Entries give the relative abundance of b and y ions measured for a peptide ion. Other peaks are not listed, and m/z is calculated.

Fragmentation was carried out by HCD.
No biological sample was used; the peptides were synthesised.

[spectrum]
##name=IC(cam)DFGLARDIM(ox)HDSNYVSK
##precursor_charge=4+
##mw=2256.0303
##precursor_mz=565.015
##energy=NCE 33
147.113 42 (y1)
234.145 100 (y2)
274.122 31 (b2)
333.213 18 (y3)
389.149 7 (b3)
475.222 34 (y8 2+)
496.277 9 (y4)
524.748 3 (b9 2+)
548.740 9 (y9 2+)
555.607 2 (y14 3+)
574.614 10 (y15 3+)
587.928 2 (b15 3+)
605.282 13 (y10 2+)
610.320 8 (y5)
623.637 23 (y16 3+)
661.979 46 (y17 3+)
697.352 45 (y6)
704.316 7 (b18 3+)
715.323 73 (y18 3+)
723.337 3 (b12 2+)
740.846 3 (y12 2+)
776.365 29 (y13 2+)
777.360 11 (b7)
780.850 3 (b13 2+)
812.378 59 (y7)
832.907 11 (y14 2+)
861.417 62 (y15 2+)
881.388 9 (b15 2+)
934.952 32 (y16 2+)
949.437 32 (y8)
992.465 9 (y17 2+)
1048.488 10 (b9)
1096.473 6 (y9)

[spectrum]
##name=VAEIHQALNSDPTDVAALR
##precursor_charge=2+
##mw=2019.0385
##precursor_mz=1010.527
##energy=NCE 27
171.113 5 (b2)
175.119 22 (y1)
288.203 10 (y2)
300.155 16 (b3)
359.240 10 (y3)
413.239 12 (b4)
430.277 15 (y4)
529.346 30 (y5)
550.298 46 (b5)
678.357 60 (b6)
746.357 10 (b14 2+)
749.394 40 (b7)
795.892 11 (b15 2+)
804.410 56 (y15 2+)
842.473 100 (y8)
860.952 26 (y16 2+)
862.478 29 (b8)
925.474 11 (y17 2+)
957.500 16 (y9)
976.521 15 (b9)
1044.532 27 (y10)
1063.553 8 (b10)
1158.575 43 (y11)
1178.580 47 (b11)
1271.659 31 (y12)
1342.696 51 (y13)
1470.755 32 (y14)
1491.707 8 (b14)
1590.776 5 (b15)
1607.814 10 (y15)

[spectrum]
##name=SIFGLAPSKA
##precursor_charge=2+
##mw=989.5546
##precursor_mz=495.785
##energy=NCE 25
201.123 42 (b2)
218.150 2 (y2)
293.682 1 (y6 2+)
305.182 2 (y3)
348.192 7 (b3)
395.727 36 (y8 2+)
402.235 35 (y4)
405.213 6 (b4)
452.269 1 (y9 2+)
473.272 28 (y5)
518.297 3 (b5)
586.356 10 (y6)
589.334 3 (b6)
643.377 39 (y7)
790.446 100 (y8)

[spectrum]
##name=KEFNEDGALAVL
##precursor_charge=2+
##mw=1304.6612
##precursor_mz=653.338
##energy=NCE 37
132.102 16 (y1)
231.170 25 (y2)
258.145 2 (b2)
382.167 1 (b6 2+)
405.213 3 (b3)
410.677 4 (b7 2+)
446.196 2 (b8 2+)
519.256 3 (b4)
648.299 6 (b5)
763.326 9 (b6)
820.347 22 (b7)
891.384 100 (b8)
1004.468 46 (b9)
1048.531 2 (y10)
1075.505 34 (b10)
1174.574 2 (b11)

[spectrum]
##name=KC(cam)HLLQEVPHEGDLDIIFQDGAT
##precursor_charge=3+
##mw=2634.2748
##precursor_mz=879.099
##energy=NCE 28
120.066 10 (y1)
191.103 3 (y2)
363.151 4 (y4)
491.210 7 (y5)
504.768 3 (b8 2+)
539.276 5 (b4)
621.824 3 (b10 2+)
638.278 6 (y6)
652.360 4 (b5)
686.346 4 (b11 2+)
772.370 9 (b13 2+)
780.419 3 (b6)
828.912 4 (b14 2+)
886.425 71 (b15 2+)
942.967 100 (b16 2+)
999.509 88 (b17 2+)
1008.530 18 (b8)
1073.043 26 (b18 2+)
1137.073 9 (b19 2+)
1194.586 5 (b20 2+)
1223.097 4 (b21 2+)

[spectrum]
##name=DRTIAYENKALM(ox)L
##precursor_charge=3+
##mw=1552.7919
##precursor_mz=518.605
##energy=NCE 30
132.102 29 (y1)
272.135 2 (b2)
279.137 13 (y2)
373.183 6 (b3)
392.221 4 (y3)
425.209 2 (b7 2+)
486.267 29 (b4)
546.278 7 (b9 2+)
557.304 100 (b5)
581.796 35 (b10 2+)
591.353 5 (y5)
638.338 35 (b11 2+)
705.396 23 (y6)
711.856 4 (b12 2+)
720.367 44 (b6)
834.439 11 (y7)
849.410 13 (b7)
963.453 8 (b8)
997.502 3 (y8)
1091.548 2 (b9)

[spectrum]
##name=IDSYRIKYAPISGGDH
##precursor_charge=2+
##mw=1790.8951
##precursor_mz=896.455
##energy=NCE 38
156.077 100 (y1)
229.118 5 (b2)
271.104 22 (y2)
316.150 4 (b3)
328.125 13 (y3)
385.147 24 (y4)
472.179 42 (y5)
520.282 2 (b8 2+)
585.263 4 (y6)
604.327 2 (b10 2+)
635.315 13 (b5)
682.315 20 (y7)
748.399 2 (b6)
753.353 5 (y8)
782.399 4 (y14 2+)
818.920 2 (b15 2+)
876.494 10 (b7)
916.416 4 (y9)
1039.557 8 (b8)
1044.511 2 (y10)
1110.594 11 (b9)
1157.595 2 (y11)
1207.647 3 (b10)
1320.731 3 (b11)
1464.785 2 (b13)
1636.833 12 (b15)